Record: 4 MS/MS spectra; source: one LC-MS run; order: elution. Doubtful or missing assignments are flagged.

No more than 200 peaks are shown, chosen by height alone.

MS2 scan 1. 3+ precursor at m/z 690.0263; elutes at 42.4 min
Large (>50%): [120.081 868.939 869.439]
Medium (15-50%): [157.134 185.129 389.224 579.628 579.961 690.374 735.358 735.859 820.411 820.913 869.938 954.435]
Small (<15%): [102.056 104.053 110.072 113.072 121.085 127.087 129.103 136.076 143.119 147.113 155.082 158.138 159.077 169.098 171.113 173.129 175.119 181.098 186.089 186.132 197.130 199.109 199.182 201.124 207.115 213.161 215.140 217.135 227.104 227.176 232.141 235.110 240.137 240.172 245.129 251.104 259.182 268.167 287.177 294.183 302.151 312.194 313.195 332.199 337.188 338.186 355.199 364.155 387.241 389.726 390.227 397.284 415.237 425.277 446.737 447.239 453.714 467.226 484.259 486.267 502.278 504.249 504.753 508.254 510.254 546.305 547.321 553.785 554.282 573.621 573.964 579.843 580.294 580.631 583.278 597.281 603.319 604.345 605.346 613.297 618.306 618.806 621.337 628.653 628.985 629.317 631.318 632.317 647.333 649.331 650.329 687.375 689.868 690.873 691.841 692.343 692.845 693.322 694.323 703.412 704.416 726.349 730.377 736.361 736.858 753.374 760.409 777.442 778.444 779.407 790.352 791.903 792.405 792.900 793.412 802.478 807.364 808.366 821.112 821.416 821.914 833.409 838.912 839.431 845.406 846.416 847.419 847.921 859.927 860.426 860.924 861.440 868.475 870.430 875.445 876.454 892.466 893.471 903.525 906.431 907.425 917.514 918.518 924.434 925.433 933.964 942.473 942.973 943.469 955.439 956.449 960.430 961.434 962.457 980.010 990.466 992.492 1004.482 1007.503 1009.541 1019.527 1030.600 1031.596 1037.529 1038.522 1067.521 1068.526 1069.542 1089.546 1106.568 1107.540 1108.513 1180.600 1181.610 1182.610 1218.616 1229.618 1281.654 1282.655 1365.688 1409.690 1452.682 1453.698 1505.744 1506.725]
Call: ALFPGISFEVDDIRFEGR
Confidence in the match: 99%
Monoisotopic mass: 2067.0425 Da
Annotated peaks: Imm-E = 102.056, Imm-F = 120.081, Imm-F 13C = 121.085, int. PG-CO = 127.087, int. GI-CO = 143.119, int. PG = 155.082, a2 = 157.134, a2 13C = 158.138, int. GI = 171.113, int. IS-CO = 173.129, y1 = 175.119, y3++ = 181.098, b2 = 185.129, b2 13C = 186.132, int. IS = 201.124, int. SF-CO = 207.115, int. FP-CO = 217.135, y2 = 232.141, int. SF = 235.110, int. FP = 245.129, int. PGI = 268.167, int. FPG = 302.151, b3 = 332.199, int. PGIS = 355.199, int. SFE = 364.155, y6++ = 389.224, y6++ 13C = 389.726, y6++ 13C2 = 390.227, int. LFPG = 415.237, y7++ = 446.737, y7++ 13C = 447.239, y8++ = 504.249, y8++ 13C = 504.753, y4 = 508.254, int. IRFE = 546.305, y9++ = 553.785, y9++ 13C = 554.282, y15+++ = 579.628, y15+++ 13C = 579.961, y15+++ 13C2 = 580.294, y15+++ 13C3 = 580.631, y10++ = 618.306, y10++ 13C = 618.806, y16+++ = 628.653, y16+++ 13C = 628.985, y16+++ 13C2 = 629.317, y5-NH3 = 647.333, y11++ = 691.841, y11++ 13C = 692.343, y11++ 13C2 = 692.845, y12-H2O++ = 726.349, y12++ = 735.358, y12++ 13C = 735.859, y12++ 13C2 = 736.361, y12++ 13C3 = 736.858, y6-NH3 = 760.409, y6 = 777.442, y6 13C = 778.444, y13++ = 791.903, y13++ 13C = 792.405, y13++ 13C2 = 792.900, y14++ = 820.411, y14++ 13C = 820.913, y14++ 13C2 = 821.416, y14++ 13C3 = 821.914, y15-H2O++ = 859.927, y15-NH3++ = 860.426, y15-NH3++ 13C = 860.924, y15++ = 868.939, y15++ 13C = 869.439, y15++ 13C2 = 869.938, y7-NH3 = 875.445, y7-NH3 13C = 876.454, y7 = 892.466, y7 13C = 893.471, y16-NH3++ = 933.964, y16++ = 942.473, y16++ 13C = 942.973, y16++ 13C2 = 943.469, y8-NH3 = 990.466, y8 = 1007.503, y9-NH3 = 1089.546, y9 = 1106.568, y12-NH3 = 1452.682, y12-NH3 13C = 1453.698

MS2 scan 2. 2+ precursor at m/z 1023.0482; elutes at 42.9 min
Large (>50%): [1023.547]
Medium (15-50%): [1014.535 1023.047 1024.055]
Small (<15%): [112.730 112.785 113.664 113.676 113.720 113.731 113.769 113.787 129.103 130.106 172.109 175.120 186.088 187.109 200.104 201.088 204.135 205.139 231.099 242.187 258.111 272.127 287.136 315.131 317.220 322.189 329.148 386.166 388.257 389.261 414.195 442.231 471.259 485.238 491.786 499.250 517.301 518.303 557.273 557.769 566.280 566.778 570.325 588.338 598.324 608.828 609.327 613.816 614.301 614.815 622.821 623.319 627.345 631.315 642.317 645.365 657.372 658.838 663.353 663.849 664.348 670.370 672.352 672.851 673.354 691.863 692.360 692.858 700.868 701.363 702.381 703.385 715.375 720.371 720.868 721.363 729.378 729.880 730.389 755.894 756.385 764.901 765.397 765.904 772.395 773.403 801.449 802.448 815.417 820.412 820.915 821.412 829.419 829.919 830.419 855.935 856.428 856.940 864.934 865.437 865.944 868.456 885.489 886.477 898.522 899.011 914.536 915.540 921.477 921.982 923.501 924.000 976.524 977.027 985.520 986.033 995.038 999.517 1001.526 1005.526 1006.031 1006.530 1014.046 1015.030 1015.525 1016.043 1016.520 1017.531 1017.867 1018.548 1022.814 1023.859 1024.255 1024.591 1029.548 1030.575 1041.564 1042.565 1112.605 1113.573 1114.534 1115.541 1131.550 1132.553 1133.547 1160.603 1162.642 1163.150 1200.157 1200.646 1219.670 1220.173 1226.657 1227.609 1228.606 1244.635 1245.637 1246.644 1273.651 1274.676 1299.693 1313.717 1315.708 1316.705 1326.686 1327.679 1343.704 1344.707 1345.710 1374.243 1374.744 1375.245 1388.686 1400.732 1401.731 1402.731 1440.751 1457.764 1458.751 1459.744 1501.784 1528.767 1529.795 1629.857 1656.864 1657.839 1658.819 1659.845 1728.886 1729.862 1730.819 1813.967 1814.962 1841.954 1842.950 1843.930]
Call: QASITRDLMDIVGGAEALKG
Confidence in the match: 99%
Monoisotopic mass: 2044.0623 Da
Annotated peaks: a2 = 172.109, int. GGA = 186.088, y2-NH3 = 187.109, b2 = 200.104, int. AE = 201.088, y2 = 204.135, y2 13C = 205.139, int. LK = 242.187, int. GAE = 258.111, int. AEA = 272.127, b3 = 287.136, int. GGAE = 315.131, y3 = 317.220, int. GAEA = 329.148, y4 = 388.257, y4 13C = 389.261, y5 = 517.301, y5 13C = 518.303, b10-H2O++ = 557.273, b10++ = 566.280, b10++ 13C = 566.778, y6-H2O = 570.325, y6 = 588.338, b11-H2O++ = 613.816, b11++ = 622.821, b11++ 13C = 623.319, y7-H2O = 627.345, y7 = 645.365, b6 = 657.372, b12-H2O++ = 663.353, b12-NH3++ = 663.849, b12-NH3++ 13C = 664.348, b12++ = 672.352, b12++ 13C = 672.851, b12++ 13C2 = 673.354, b13-H2O++ = 691.863, b13-NH3++ = 692.360, b13-NH3++ 13C = 692.858, b13++ = 700.868, b13++ 13C = 701.363, y8 = 702.381, y8 13C = 703.385, b14-H2O++ = 720.371, b14-NH3++ = 720.868, b14++ = 729.378, b14++ 13C = 729.880, b15-H2O++ = 755.894, b15-NH3++ = 756.385, b15++ = 764.901, b15++ 13C = 765.397, b15++ 13C2 = 765.904, b7 = 772.395, b7 13C = 773.403, y9 = 801.449, y9 13C = 802.448, b16-H2O++ = 820.412, b16-H2O++ 13C = 820.915, b16-H2O++ 13C2 = 821.412, b16++ = 829.419, b16++ 13C = 829.919, b16++ 13C2 = 830.419, b17-H2O++ = 855.935, b17-NH3++ = 856.428, b17++ = 864.934, b17++ 13C = 865.437, b17++ 13C2 = 865.944, b8-NH3 = 868.456, b8 = 885.489, y10 = 914.536, y10 13C = 915.540, b18++ = 921.477, b18++ 13C = 921.982, y18++ = 923.501, y18++ 13C = 924.000, b19-H2O++ = 976.524, b19-H2O++ 13C = 977.027, b19++ = 985.520, p-H2O++ = 1014.046, p-NH3++ = 1014.535, p-NH3++ 13C = 1015.030, p-NH3++ 13C2 = 1015.525, p++ = 1023.047, p++ 13C = 1023.547, p++ 13C2 = 1024.055, b10-NH3 = 1114.534, b10-NH3 13C = 1115.541, b10 = 1131.550, b10 13C = 1132.553, b10 13C2 = 1133.547, y12 = 1160.603, b11-NH3 = 1227.609, b11-NH3 13C = 1228.606, b11 = 1244.635, b11 13C = 1245.637, b11 13C2 = 1246.644, a12 = 1315.708, a12 13C = 1316.705, b12-NH3 = 1326.686, b12-NH3 13C = 1327.679, b12 = 1343.704, b12 13C = 1344.707, b12 13C2 = 1345.710, b13 = 1400.732, b13 13C = 1401.731, b13 13C2 = 1402.731, b16 = 1657.839, a18 = 1813.967, a18 13C = 1814.962, b18 = 1841.954, b18 13C = 1842.950

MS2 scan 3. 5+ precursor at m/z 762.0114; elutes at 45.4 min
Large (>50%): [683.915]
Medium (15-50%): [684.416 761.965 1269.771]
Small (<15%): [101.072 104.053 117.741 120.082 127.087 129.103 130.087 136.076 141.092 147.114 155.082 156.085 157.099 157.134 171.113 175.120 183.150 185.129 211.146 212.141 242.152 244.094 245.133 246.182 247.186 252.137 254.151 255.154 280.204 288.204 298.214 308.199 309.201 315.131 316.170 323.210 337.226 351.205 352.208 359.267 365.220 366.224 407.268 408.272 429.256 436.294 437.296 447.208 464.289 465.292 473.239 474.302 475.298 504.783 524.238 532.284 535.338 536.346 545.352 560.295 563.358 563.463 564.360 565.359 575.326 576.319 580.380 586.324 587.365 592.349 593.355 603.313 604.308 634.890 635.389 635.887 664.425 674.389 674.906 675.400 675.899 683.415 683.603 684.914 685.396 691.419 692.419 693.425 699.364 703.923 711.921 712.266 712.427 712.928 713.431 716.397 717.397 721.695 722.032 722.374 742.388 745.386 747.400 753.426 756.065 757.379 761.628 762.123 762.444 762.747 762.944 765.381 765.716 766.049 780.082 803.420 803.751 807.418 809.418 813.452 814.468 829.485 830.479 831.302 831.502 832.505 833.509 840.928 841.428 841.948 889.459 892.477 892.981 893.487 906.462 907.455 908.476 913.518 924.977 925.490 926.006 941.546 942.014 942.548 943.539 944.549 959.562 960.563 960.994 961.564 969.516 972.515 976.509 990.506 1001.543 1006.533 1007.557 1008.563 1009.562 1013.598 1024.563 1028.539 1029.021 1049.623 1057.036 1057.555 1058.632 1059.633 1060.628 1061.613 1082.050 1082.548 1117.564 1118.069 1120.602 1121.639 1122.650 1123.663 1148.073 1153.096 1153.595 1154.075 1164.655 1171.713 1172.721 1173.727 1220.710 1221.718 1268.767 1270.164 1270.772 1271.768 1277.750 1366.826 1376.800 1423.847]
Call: LALMMPGADAPRPHFHVAVLDPAAQDAALLLAEDLR
Confidence in the match: 60%
Annotated peaks: Imm-Q = 101.072, Imm-M = 104.053, Imm-F = 120.082, a2 = 157.134, y1 = 175.120, b2 = 185.129, b3-H2O = 280.204, y2 = 288.204, b3 = 298.214, b4 = 429.256, b5 = 560.295, y5 = 603.313, b12-NH3++ = 604.308, y6-NH3 = 699.364, y6 = 716.397, y6 13C = 717.397, y7 = 829.485, b19++ = 1006.533, y9 = 1013.598
Further peaks fit a co-eluting peptide: VGPPIVQPFIDLVK (2+), giving y1 = 147.114, b2 = 157.099, y2 = 246.182, b3 = 254.151, b4 = 351.205, y3 = 359.267, b5 = 464.289, b6 = 563.358, b7 = 691.419, y7 = 831.502, y8 = 959.562, y9 = 1058.632, y10 = 1171.713, y11 = 1268.767

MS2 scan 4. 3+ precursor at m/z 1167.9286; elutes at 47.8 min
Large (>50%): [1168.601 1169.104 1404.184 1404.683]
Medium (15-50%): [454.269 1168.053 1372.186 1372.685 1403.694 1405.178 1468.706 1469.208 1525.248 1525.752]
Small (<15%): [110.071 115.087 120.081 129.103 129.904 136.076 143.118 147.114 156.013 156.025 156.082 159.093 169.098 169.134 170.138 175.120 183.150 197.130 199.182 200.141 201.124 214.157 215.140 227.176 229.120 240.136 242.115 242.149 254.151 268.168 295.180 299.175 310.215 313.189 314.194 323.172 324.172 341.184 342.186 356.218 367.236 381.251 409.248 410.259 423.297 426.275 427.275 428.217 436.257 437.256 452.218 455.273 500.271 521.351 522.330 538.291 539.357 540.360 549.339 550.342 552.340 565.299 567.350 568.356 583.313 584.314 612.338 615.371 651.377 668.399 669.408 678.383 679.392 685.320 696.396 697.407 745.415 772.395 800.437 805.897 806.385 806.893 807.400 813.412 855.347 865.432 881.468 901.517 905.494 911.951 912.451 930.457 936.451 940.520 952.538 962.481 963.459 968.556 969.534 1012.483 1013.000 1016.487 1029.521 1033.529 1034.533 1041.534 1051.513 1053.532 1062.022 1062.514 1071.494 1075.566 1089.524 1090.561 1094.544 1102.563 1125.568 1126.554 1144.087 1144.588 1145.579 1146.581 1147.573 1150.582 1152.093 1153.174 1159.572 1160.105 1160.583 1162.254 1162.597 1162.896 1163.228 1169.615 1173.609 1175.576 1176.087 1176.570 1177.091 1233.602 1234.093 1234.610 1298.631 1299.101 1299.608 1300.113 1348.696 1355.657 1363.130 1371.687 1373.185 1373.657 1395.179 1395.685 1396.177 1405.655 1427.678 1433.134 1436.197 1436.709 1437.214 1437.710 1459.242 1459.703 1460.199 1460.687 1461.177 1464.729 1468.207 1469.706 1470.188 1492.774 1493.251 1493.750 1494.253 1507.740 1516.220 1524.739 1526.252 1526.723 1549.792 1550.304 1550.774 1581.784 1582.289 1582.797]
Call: SGPVLLEPIMDVEVVTPDEYLGDVM(+15.99)GDLNGRR
Confidence in the match: 85%
Monoisotopic mass: 3500.7167 Da
Annotated peaks: Imm-Y = 136.076, y1 = 175.120, b3 = 242.115, int. GPV = 254.151, int. PVL = 310.215, a4 = 313.189, a4 13C = 314.194, b4-H2O = 323.172, b4-H2O 13C = 324.172, b4 = 341.184, int. PIM = 342.186, int. LLE = 356.218, int. GPVL = 367.236, int. PVLL = 423.297, a5 = 426.275, a5 13C = 427.275, b5-H2O = 436.257, b5 = 454.269, b5 13C = 455.273, a6 = 539.357, a6 13C = 540.360, b6-H2O = 549.339, b6-H2O 13C = 550.342, int. PVLLE = 552.340, b6 = 567.350, b6 13C = 568.356, y5 = 615.371, a7 = 668.399, b7-H2O = 678.383, b7-H2O 13C = 679.392, b7 = 696.396, y14++ = 805.897, y9-CH4SO = 969.534, y9-NH3 = 1016.487, y9 = 1033.529, y9 13C = 1034.533, p-CH4SO+++ = 1146.581, p-NH3+++ = 1162.254, p-NH3+++ 13C = 1162.597, y21++ = 1175.576, y21++ 13C = 1176.087, y25-CH4SO++ = 1371.687, y25-CH4SO++ 13C = 1372.186, y25-CH4SO++ 13C2 = 1372.685, y25-CH4SO++ 13C3 = 1373.185, y25-NH3++ = 1395.179, y25-NH3++ 13C = 1395.685, y25-NH3++ 13C2 = 1396.177, y25++ = 1403.694, y26-CH4SO++ = 1436.197, y26-CH4SO++ 13C = 1436.709, y26-CH4SO++ 13C2 = 1437.214, y26-CH4SO++ 13C3 = 1437.710, y26-NH3++ = 1459.703, y26-NH3++ 13C = 1460.199, y26++ = 1468.207, y27-NH3++ = 1516.220, y27++ = 1524.739

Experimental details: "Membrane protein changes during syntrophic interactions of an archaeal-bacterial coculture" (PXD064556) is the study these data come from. Species in the dataset: Nitratidesulfovibrio vulgaris str. Hildenborough and Methanococcus maripaludis S2. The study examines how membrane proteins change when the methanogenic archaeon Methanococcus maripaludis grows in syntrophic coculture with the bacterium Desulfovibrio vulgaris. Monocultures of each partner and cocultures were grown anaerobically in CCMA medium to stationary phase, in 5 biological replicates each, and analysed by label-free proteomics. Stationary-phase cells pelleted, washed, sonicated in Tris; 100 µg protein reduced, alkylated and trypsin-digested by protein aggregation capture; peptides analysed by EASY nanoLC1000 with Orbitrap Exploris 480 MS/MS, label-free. Experimental condition: material: whole cells; medium: CCMA medium, anaerobic, 37 °C; time: stationary phase. Cleaved with trypsin. Instrument used: Orbitrap Exploris 480. Fragmentation used: HCD.